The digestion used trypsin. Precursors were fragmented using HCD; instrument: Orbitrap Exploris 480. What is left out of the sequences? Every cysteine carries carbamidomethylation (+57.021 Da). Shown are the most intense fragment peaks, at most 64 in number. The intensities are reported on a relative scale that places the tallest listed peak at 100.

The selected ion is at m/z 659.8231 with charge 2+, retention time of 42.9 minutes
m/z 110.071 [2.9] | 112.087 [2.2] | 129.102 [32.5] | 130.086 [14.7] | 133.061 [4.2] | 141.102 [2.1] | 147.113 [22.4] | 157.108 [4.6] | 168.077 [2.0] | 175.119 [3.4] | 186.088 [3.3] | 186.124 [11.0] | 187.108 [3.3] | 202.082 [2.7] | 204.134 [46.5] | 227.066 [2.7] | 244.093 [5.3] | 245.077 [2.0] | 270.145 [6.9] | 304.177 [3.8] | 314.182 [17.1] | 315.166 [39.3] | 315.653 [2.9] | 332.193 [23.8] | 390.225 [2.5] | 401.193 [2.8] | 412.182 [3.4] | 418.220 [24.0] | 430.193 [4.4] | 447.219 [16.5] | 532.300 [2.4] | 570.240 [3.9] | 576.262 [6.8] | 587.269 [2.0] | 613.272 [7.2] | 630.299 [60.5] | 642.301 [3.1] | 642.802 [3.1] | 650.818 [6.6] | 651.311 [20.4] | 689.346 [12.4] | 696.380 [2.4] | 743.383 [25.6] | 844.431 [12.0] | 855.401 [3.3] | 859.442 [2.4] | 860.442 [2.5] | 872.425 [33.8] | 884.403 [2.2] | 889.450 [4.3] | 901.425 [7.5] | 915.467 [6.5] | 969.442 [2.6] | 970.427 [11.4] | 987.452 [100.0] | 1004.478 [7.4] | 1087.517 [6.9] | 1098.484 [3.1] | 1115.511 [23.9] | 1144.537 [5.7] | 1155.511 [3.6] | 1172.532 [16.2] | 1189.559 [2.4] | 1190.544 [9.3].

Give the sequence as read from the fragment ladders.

Precursor: m/z 659.8231; charge: 2+; neutral mass: 1317.632 Da.

y series, read from the C-terminus, starting from water plus a proton (19.018):
y1 147.113: +128.095 = K
y2 204.134: +57.021 = G
y3 332.193: +128.059 = Q
y4 447.219: +115.026 = D
y5 576.262: +129.043 = E
y6 689.346: +113.084 = L/I
y8 901.425: +212.079 = possibly D + P (order not shown)
Subtract the last y ion from the whole peptide (MH+): 417.21 = an unresolved gap

With a proton (1.007) as the starting point, the b ladder from the N-terminus reads:
b2 304.177: +303.170 = possibly F + R (order not shown)
b3 418.220: +114.043 = N
b5 630.299: +212.079 = possibly D + P (order not shown)
b6 743.383: +113.084 = L/I
b7 872.425: +129.042 = E
b8 987.452: +115.027 = D
b9 1115.511: +128.059 = Q
b10 1172.532: +57.021 = G
Step from the final b ion to the whole peptide (MH+ - H2O): 128.10 = K

These steps get as far as [303.170 Da]N[212.079 Da]LEDQGK, leaving the gaps open. L = Leu or Ile.

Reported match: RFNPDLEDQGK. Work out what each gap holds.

303.170 = RF (calculated 303.170)
212.079 = PD (calculated 212.080)
Peptide mass: 1317.631 Da (calculated).

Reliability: 0.99
What each peak is: 987.452 b8; 630.299 b5; 204.134 y2; 315.166 y3-NH3; 872.425 b7; 129.102 y1-H2O; 743.383 b6; 418.220 b3; 1115.511 b9; 332.193 y3; 147.113 y1; 651.311 prec-NH3++; 314.182 y3-H2O; 447.219 y4; 1172.532 b10; 130.086 y1-NH3; 689.346 y6; 844.431 a7; 970.427 b8-NH3; 186.124 y2-H2O; 901.425 y8; 613.272 b5-NH3; 1087.517 a9; 576.262 y5; 650.818 prec-H2O++; 1144.537 a10; 244.093 internal DQ; 430.193 y4-NH3; 570.240 internal PDLED; 304.177 b2; 1155.511 b10-NH3; 855.401 b7-NH3; 187.108 y2-NH3; 186.088 internal QG; 1098.484 b9-NH3; 315.653 b5++; 401.193 b3-NH3; 227.066 internal ED-H2O; 969.442 b8-H2O; 390.225 a3; 112.087 immonium R-NH3; 884.403 y8-NH3; 245.077 internal ED